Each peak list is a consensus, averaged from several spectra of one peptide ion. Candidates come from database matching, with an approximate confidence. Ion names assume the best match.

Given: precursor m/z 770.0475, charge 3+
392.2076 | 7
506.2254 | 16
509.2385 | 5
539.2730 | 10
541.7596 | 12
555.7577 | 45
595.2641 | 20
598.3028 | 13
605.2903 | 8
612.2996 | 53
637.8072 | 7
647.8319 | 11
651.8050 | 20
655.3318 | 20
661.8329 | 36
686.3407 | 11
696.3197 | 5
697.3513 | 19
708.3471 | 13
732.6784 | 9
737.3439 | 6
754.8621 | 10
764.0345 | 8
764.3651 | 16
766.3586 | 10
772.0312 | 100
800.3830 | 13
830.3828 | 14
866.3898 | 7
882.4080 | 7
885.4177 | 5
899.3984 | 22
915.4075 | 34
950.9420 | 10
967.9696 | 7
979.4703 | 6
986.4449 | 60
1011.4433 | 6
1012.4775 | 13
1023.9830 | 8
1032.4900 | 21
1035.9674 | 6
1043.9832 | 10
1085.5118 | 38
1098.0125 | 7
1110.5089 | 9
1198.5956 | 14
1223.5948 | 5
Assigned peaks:
y_4	392.2076
b_8(2+)	506.2254
int(NEKH)	509.2385
y_5	539.2730
b_9(2+)	555.7577
b_10(2+)	612.2996
b_11(2+)	661.8329
y_6	686.3407
b_12(2+)	697.3513
b_13(2+)	754.8621
prec-H2O(3+)	764.0345
prec-NH3(3+)	764.3651
y_7	800.3830
b_7	882.4080
b_15(2+)	885.4177
y_8	915.4075
y_17(2+)	967.9696
y_9	986.4449
b_8	1011.4433
y_18-NH3(2+)	1023.9830
y_18(2+)	1032.4900
y_10	1085.5118
y_19(2+)	1098.0125
b_9	1110.5089
y_11	1198.5956
b_10	1223.5948
Rank 1: LMENEKHEVIVADNFFTGSK (confidence 99%)
Modifications: none
Elemental formula: C102H158N26O33S
Calculated monoisotopic mass: 2307.1205 Da
Stretches of unproven order: N4-H7, T17-K20

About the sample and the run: Sample organism: Zea mays. The fragments were produced by CID.